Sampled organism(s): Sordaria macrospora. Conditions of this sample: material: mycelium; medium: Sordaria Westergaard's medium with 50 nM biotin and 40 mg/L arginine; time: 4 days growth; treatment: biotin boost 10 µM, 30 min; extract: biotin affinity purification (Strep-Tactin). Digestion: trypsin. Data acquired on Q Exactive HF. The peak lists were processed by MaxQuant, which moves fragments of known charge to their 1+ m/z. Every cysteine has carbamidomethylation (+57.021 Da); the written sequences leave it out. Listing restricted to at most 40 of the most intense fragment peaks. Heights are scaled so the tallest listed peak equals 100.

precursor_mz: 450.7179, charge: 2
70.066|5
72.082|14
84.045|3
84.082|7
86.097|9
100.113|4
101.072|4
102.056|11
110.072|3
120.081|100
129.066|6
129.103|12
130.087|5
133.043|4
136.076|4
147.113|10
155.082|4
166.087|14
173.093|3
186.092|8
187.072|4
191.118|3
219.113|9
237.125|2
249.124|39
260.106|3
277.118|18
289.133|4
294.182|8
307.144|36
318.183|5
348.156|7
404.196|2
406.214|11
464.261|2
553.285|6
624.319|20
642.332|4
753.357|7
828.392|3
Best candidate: FEAFVCK
Estimated probability: 99%
Molecular formula: C42H61N9O11S
Calculated monoisotopic mass: 899.4211 Da
Matched intensity: 79%
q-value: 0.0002
Order not fixed by the main ion series: none
Ions assigned: y1 = 147.113 | y2 = 307.144 | y3 = 406.214 | y4 = 553.285 | y5 = 624.319 | y6 = 753.357 | b2 = 277.118 | b3 = 348.156 | y1-H2O = 129.103 | y1-NH3 = 130.087 | y2-H2O = 289.133 | a2 = 249.124 | int. AF-CO = 191.118 | int. AF = 219.113 | int. VC = 260.106 | int. AFV = 318.183 | imm(V) = 72.082 | imm(E-H2O) = 84.045 | imm(K-NH3) = 84.082 | imm(E) = 102.056 | imm(F) = 120.081 | imm(C(cam)) = 133.043